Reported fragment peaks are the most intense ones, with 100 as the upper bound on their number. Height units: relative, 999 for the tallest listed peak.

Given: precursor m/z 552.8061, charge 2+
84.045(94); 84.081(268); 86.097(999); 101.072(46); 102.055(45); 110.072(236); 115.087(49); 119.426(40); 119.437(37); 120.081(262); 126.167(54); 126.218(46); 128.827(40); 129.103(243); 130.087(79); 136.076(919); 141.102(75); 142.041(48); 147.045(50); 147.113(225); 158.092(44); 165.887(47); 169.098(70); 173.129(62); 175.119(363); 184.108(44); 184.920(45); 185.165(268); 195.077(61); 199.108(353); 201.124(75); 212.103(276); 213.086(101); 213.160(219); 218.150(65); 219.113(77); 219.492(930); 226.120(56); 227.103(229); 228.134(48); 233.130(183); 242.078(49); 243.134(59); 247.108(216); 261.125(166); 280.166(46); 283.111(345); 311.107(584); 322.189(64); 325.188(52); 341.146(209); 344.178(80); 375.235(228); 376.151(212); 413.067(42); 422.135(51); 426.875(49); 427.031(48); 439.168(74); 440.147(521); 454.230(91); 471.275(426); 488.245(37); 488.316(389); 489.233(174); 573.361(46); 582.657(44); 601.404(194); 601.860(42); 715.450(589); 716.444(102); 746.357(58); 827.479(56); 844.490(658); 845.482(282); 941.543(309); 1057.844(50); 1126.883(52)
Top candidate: YPENLLSLR, probability 99%
PTMs: none
Molecular formula: C50H81N13O15
Explained intensity: 42%
Backbone bonds with an ion: 7 of 8
Taxon: Drosophila melanogaster
Residues whose order the peaks leave open: S7-L8
What each peak is: 86.10 [L/I immonium], 136.08 [Y immonium], 844.49 [y7], 715.45 [y6], 471.28 [y8++], 488.32 [y4], 175.12 [y1], 941.54 [y8], 375.24 [y3], 341.15 [internal PEN], 601.40 [y5], 233.13 [a2], 261.13 [b2], 84.05 [E-H2O immonium], 454.23 [internal PENL], 102.06 [E immonium], 158.09 [y1-NH3]

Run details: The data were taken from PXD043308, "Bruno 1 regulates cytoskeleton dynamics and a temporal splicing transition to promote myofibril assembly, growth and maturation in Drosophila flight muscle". Taxonomy: Drosophila melanogaster. Experimental condition: material: flight muscle. Proteins were digested with trypsin. Instrument: Q Exactive HF (fragmentation by HCD).